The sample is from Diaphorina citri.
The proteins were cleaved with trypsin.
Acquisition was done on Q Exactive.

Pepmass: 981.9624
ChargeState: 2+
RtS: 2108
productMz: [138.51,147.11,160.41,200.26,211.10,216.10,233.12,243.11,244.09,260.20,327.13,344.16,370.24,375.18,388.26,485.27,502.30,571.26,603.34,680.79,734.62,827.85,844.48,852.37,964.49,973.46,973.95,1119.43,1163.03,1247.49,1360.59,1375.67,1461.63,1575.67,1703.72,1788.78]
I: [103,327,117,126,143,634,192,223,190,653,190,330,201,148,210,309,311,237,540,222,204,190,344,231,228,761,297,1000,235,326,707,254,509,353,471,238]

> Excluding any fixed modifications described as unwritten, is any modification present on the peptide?
No, there is none to report.

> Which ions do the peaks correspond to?
mz,ion
147.11,y1
260.20,y2
388.26,y3
502.30,y4
603.34,y5
844.48,y7
216.10,b2
344.16,b3
1119.43,b9
1247.49,b10
1360.59,b11
680.79,b11++
1461.63,b12
1575.67,b13
1703.72,b14
852.37,b14++
370.24,y3-H2O
485.27,y4-NH3
327.13,b3-NH3
973.46,p-NH3++
243.11,internal NQ
244.09,internal QD

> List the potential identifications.
SQQDEERMDQLTNQLK
Confidence: 99%

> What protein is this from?
Tropomyosin-1 isoform X1 (LOC103507752, A0A1S4EA30), residues 134 to 149.

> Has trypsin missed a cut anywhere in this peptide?
1 skipped, after R7.

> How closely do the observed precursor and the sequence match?
The theoretical value, m/z 981.9629, yields a relative error of -0.5 ppm.